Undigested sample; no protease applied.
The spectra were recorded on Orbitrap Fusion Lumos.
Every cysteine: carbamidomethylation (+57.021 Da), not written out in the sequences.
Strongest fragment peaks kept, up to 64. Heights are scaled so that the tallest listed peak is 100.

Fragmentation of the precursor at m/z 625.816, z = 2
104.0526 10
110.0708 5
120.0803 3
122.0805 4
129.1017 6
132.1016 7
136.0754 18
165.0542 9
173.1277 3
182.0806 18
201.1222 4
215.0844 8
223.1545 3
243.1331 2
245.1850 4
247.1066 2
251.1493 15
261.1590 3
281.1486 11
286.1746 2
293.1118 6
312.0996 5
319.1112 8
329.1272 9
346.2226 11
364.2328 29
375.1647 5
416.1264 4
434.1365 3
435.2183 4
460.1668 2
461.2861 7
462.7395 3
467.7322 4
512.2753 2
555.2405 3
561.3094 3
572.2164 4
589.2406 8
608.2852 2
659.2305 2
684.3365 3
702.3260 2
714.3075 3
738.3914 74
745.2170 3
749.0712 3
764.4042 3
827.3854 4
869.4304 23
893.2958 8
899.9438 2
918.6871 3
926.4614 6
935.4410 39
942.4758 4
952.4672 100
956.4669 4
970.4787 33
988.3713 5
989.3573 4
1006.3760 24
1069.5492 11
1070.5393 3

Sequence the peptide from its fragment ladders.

The uncharged mass of the precursor at m/z 625.816 (2+) is 1249.617 Da.

Stepping through the b ions from the N-terminus, beginning from a proton (1.007):
b2 251.1493: +250.1420 = a gap, perhaps H + L/I
b3 364.2328: +113.0835 = L/I
b4 461.2861: +97.0533 = P
b6 738.3914: +277.1053 = a gap, perhaps N + Y
b7 869.4304: +131.0390 = M
b8 970.4787: +101.0483 = T
b9 1069.5492: +99.0705 = V
The last b ion falls 163.06 short of MH+ minus water, which corresponds to Y

From these steps alone: {250.1420}LP{277.1053}MTVY. I and L are not distinguished.

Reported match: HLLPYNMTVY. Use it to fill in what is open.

The gap of 250.1420 is HL, calculated 250.143.
The gap of 277.1053 is YN, calculated 277.106.
Whole peptide: calculated 1249.617 Da, measured 1249.617.

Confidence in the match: 99%
Peak annotations: 104.0526 is M immonium | 110.0708 is H immonium | 136.0754 is Y immonium | 173.1277 is internal TV-CO | 182.0806 is y1 | 201.1222 is internal TV | 223.1545 is a2 | 251.1493 is b2 | 281.1486 is y2 | 346.2226 is b3-H2O | 364.2328 is b3 | 375.1647 is internal PYN | 435.2183 is b7²⁺ | 461.2861 is b4 | 738.3914 is b6 | 869.4304 is b7 | 952.4672 is b8-H2O | 970.4787 is b8 | 1069.5492 is b9